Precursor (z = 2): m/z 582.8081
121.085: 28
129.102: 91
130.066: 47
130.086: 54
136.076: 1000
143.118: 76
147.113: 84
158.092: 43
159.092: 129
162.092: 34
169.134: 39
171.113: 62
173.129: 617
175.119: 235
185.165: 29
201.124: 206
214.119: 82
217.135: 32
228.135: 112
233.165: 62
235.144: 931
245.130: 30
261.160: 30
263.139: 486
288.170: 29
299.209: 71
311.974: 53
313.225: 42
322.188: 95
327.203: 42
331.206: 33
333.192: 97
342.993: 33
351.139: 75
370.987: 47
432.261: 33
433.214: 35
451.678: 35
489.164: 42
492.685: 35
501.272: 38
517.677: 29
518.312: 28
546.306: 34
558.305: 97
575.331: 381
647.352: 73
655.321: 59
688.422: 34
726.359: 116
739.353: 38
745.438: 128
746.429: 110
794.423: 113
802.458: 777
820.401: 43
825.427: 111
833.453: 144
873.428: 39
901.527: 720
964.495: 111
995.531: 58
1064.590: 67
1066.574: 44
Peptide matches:
1. SLMSSLNVWK 99%
Chemical formula: C52H85N13O15S
Intensity explained: 18%
Protein match: Ubiquinone biosynthesis monooxygenase COQ6, mitochondrial (coq6, A0A8R2G905)
Location: 99-108
Species: Bombyx mori
Measured neutral mass: 1163.602 Da
Residues whose order the peaks leave open: S1-L2, S4-L6
Marked peaks: y1-H2O at 129.102 | y1-NH3 at 130.086 | y1 at 147.113 | imm. W at 159.092 | a2 at 173.129 | b2 at 201.124 | y2 at 333.192 | y3 at 432.261 | y4 at 546.306 | y7 at 833.453 | y8 at 964.495
Another precursor seems to contribute: VYVGGLPFGVR (2+), giving y1 at 175.119 | b2 at 263.139 | y5 at 575.331 | y7 at 745.438 | y8 at 802.458 | y9 at 901.527 | y10 at 1064.590

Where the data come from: The sample originates from Bombyx mori. The sample: material: whole animal; time: egg, freshly laid (white); stage: egg. Proteins were digested with trypsin. The measurements used Orbitrap Exploris 480 as the mass spectrometer and HCD for fragmentation.